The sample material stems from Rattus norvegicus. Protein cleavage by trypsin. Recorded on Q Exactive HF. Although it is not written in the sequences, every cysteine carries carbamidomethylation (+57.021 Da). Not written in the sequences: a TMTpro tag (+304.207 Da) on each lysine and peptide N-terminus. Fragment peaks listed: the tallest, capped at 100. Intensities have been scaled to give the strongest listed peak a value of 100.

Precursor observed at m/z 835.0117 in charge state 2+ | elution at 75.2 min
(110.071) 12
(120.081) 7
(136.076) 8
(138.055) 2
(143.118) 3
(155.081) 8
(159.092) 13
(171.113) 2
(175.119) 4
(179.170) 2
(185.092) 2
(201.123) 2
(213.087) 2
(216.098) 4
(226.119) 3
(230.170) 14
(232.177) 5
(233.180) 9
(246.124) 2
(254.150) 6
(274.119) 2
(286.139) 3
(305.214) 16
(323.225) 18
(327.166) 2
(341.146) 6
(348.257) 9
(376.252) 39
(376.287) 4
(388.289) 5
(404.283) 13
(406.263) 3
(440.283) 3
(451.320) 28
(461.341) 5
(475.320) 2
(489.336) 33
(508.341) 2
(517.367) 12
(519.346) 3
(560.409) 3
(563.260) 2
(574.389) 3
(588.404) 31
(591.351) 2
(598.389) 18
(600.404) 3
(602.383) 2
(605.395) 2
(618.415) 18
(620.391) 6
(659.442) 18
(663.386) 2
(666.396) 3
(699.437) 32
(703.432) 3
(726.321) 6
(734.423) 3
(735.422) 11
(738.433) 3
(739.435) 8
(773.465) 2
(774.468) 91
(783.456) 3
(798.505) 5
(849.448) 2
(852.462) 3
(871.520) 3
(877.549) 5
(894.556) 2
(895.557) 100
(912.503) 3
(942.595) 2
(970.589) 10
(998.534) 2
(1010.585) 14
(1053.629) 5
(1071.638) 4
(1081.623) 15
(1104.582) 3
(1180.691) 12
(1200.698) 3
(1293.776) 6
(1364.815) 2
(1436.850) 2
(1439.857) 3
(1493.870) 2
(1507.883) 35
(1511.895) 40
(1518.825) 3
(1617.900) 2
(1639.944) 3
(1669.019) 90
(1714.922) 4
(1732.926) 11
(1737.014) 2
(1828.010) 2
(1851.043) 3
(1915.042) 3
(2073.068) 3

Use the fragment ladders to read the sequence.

Precursor neutral mass is 1668.009 Da (m/z 835.0117, charge state 2+).

y series (read from the C-terminus; start 19.018, water plus a proton):
y1 451.320: +432.302 = K(+304.21)
y2 598.389: +147.069 = F
y3 699.437: +101.048 = T
y4 798.505: +99.068 = V
y5 895.557: +97.052 = P
y6 1010.585: +115.028 = D
y7 1081.623: +71.038 = A
y8 1180.691: +99.068 = V
y9 1293.776: +113.085 = L/I
From the final y ion to the whole peptide (MH+): 375.24 = A with the terminal +304.21

b series from the N-terminal end, starting value H+ (1.007):
b1 376.252: +375.245 = A with the terminal +304.21
b2 489.336: +113.084 = L/I
b3 588.404: +99.068 = V
b4 659.442: +71.038 = A
b5 774.468: +115.026 = D
b6 871.520: +97.052 = P
b7 970.589: +99.069 = V
b8 1071.638: +101.049 = T
Remaining mass between the last b ion and MH+ - H2O: 579.37 = a gap that fits F + K(+304.21) (order open)

The peptide that matches is AIVADPVTFK, with a calculated mass of 1668.011 Da. These steps cannot tell L from I.

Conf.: 99%
Interpreted peaks:
120.08 → imm. F
143.12 → int. VA-CO
171.11 → int. VA
185.09 → int. DP-CO
201.12 → int. VT
213.09 → int. DP
286.14 → int. VAD
305.21 → whole tag
348.26 → a1
376.25 → b1
451.32 → y1
461.34 → a2
489.34 → b2
560.41 → a3
588.40 → b3
598.39 → y2
659.44 → b4
699.44 → y3
774.47 → b5
798.51 → y4
871.52 → b6
877.55 → y5-H2O
895.56 → y5
942.60 → a7
970.59 → b7
1010.59 → y6
1053.63 → b8-H2O
1071.64 → b8
1081.62 → y7
1180.69 → y8
1200.70 → b9-H2O
1293.78 → y9
1669.02 → parent